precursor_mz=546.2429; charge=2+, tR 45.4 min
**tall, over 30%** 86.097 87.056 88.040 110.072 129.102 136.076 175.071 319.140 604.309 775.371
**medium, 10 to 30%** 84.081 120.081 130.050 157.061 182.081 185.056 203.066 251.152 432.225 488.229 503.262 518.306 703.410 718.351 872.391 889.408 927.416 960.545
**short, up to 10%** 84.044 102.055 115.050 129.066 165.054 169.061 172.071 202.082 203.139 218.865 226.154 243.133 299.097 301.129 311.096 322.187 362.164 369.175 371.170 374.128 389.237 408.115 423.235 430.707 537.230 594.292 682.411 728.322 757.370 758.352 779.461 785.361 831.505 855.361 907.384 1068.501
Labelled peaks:
y1	182.081
y2	319.140
y3	432.225
y4	503.262
y5	604.309
y6	718.351
y7	775.371
y8	889.408
b2	203.066
b4	374.128
y2-H2O	301.129
y7-H2O	757.370
y7-NH3	758.352
y8-NH3	872.391
b2-H2O	185.056
b3-H2O	299.097
a1	88.040
a2	175.071
parent-H2O 2+	537.230
int NG	172.071
int SN	202.082
int LH	251.152
int ALH	322.187
int TALH	423.235
immonium L/I	86.097
immonium N	87.056
immonium H	110.072
immonium Y	136.076
Match: DSNGNTALHY
P(correct): 99%
Modifications: none
Theoretical neutral mass: 1090.4680 Da
Matched intensity: 66%
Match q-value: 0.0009
Protein: KN motif and ankyrin repeat domain-containing protein 2 (KANK2, Q63ZY3)
Precursor neutral mass: 1090.471 Da
Residues the ladder does not order: D1-S2
Probably co-isolated: KPSPPPVKEL [z=2] - b2 226.154, y3 389.237, y6 682.411, b7 703.410, y7 779.461, b8 831.505, b9 960.545

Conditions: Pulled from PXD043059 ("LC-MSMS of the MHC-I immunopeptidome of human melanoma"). The sample derives from Homo sapiens. Sample details: extract: MHC class I immunoprecipitated peptides. No protease was used to prepare these peptides. Tandem mass spectra were obtained on orbitrap.